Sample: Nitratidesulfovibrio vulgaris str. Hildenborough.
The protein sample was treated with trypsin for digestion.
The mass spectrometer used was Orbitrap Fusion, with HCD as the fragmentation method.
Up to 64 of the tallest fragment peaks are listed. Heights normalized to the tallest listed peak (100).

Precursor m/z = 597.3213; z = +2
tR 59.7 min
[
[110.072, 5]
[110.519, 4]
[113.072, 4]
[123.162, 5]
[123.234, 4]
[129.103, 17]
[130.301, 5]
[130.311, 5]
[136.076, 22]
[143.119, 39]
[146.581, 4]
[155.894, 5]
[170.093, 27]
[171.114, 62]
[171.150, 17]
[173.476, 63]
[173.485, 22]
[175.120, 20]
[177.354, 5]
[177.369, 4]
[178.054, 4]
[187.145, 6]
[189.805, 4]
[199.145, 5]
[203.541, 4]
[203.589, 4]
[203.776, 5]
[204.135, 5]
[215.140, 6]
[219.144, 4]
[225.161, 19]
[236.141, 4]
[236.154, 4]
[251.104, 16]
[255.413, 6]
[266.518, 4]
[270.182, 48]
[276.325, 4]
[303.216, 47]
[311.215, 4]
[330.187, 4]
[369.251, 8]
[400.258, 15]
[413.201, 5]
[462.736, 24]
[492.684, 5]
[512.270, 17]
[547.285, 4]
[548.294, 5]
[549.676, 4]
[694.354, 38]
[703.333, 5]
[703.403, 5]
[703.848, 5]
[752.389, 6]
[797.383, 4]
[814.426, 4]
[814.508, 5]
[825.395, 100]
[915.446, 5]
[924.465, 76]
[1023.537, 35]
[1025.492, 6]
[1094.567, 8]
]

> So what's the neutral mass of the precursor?
The calculation (m/z − 1.00728) × 2 returns 1192.628 Da.

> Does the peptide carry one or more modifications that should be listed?
No reportable modification.

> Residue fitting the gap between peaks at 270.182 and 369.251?
The interval measures 99.069 and matches valine (V), residue mass 99.068.

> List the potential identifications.
1. VAVVMFEDKR, probability 99%

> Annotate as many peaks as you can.
ion	m/z
y1	175.120
y2	303.216
y4	547.285
y5	694.354
y6	825.395
y6++	413.201
y7	924.465
y7++	462.736
y8	1023.537
y8++	512.270
y9	1094.567
b2	171.114
b3	270.182
b4	369.251
a2	143.119
VV-CO internal	171.150
VV internal	199.145
VVM internal	330.187

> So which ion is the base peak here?
m/z: 825.395 | Ion: y6 | Description: the last 6 residues (MFEDKR), charge 1+

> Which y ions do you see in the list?
y1, y2, y4, y5, y6, y7, y8 and y9.

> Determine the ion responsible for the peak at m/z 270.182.
Identity of m/z 270.182: b3 - the first 3 residues (VAV), charge 1+.

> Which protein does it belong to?
Lipoprotein, putative (DVU_0761, Q72E18), residues 52 to 61.